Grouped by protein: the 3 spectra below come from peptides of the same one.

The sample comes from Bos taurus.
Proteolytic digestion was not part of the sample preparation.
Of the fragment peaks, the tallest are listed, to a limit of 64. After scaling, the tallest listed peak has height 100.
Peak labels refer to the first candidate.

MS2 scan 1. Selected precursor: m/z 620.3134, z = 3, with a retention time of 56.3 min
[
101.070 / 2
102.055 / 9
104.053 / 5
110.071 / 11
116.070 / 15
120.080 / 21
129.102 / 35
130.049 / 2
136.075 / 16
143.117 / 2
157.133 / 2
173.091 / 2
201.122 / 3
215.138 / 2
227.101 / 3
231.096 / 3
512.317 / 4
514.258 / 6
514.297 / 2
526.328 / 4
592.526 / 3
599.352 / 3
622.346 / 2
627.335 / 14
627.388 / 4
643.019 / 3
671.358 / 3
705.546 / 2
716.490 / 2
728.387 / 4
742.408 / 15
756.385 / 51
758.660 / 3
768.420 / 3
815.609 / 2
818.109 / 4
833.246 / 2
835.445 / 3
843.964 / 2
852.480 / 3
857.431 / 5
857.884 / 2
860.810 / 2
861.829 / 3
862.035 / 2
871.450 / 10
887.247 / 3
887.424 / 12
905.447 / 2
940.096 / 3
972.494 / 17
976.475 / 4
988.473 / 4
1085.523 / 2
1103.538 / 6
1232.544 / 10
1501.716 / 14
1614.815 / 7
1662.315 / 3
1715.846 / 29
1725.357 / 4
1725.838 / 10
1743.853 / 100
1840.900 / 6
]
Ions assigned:
y1: 116.070
y4: 514.297
y6: 742.408
y7: 871.450
y8: 972.494
y9: 1103.538
b4: 514.258
b6: 756.385
b7: 887.424
b8: 988.473
b10: 1232.544
b12: 1501.716
b13: 1614.815
b14: 1743.853
y2-H2O: 227.101
y9-H2O: 1085.523
b2-NH3²⁺: 120.080
b14-H2O: 1725.838
a6: 728.387
int(TE): 231.096
int(IRLE): 512.317
E immonium: 102.055
M immonium: 104.053
Plausible peptides: {"RVEELEMTEDIRLEP": "high"}

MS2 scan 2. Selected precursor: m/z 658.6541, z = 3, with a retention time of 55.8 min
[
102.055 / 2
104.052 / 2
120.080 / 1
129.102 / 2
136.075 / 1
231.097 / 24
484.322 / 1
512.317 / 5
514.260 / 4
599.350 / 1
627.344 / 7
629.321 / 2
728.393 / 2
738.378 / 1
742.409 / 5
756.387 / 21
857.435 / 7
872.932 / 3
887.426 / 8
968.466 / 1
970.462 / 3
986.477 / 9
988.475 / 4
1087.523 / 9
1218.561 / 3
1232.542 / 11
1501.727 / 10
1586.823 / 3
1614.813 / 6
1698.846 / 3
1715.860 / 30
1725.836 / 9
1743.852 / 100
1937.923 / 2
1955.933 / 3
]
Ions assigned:
y2: 231.097
y5: 629.321
y6: 742.409
y7: 857.435
y8: 986.477
y9: 1087.523
y10: 1218.561
b4: 514.260
b5: 627.344
b6: 756.387
b7: 887.426
b8: 988.475
b10: 1232.542
b12: 1501.727
b13: 1614.813
b14: 1743.852
y8-H2O: 968.466
b2-NH3²⁺: 120.080
b6-H2O: 738.378
b8-H2O: 970.462
b14-H2O: 1725.836
a5: 599.350
a6: 728.393
a13: 1586.823
a14: 1715.860
int(IRLE): 512.317
E immonium: 102.055
M immonium: 104.052
Plausible peptides: {"RVEELEMTEDIRLEPD": "high"}

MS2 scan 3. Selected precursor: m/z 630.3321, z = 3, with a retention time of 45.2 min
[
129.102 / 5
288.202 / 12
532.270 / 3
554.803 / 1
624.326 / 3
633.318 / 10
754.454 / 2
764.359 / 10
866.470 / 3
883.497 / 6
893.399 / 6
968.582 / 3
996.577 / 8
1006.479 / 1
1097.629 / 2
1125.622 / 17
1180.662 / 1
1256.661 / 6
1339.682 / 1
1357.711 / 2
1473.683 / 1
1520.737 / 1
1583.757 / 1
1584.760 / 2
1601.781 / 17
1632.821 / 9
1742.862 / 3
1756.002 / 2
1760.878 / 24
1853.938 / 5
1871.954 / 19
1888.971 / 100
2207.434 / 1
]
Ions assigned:
y2: 288.202
y4: 532.270
y5: 633.318
y6: 764.359
y7: 893.399
y8: 1006.479
y13: 1632.821
y14: 1760.878
b6: 754.454
b7: 883.497
b8: 996.577
b9: 1125.622
b10: 1256.661
b11: 1357.711
b13: 1601.781
y14-H2O: 1742.862
b7-NH3: 866.470
b9-NH3²⁺: 554.803
b13-H2O: 1583.757
b13-NH3: 1584.760
a8: 968.582
a9: 1097.629
p-H2O³⁺: 624.326
p: 1888.971
Plausible peptides: {"KQLRVEELEMTEDIR": "high"}

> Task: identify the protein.
Golgi apparatus protein 1 (GLG1, A0AAA9SE43).

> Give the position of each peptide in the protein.
KQLRVEELEMTEDIR (837-851), RVEELEMTEDIRLEP (840-854), RVEELEMTEDIRLEPD (840-855).

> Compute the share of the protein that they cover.
Of the 1213 residues in the protein, the peptides cover 19, or 2%.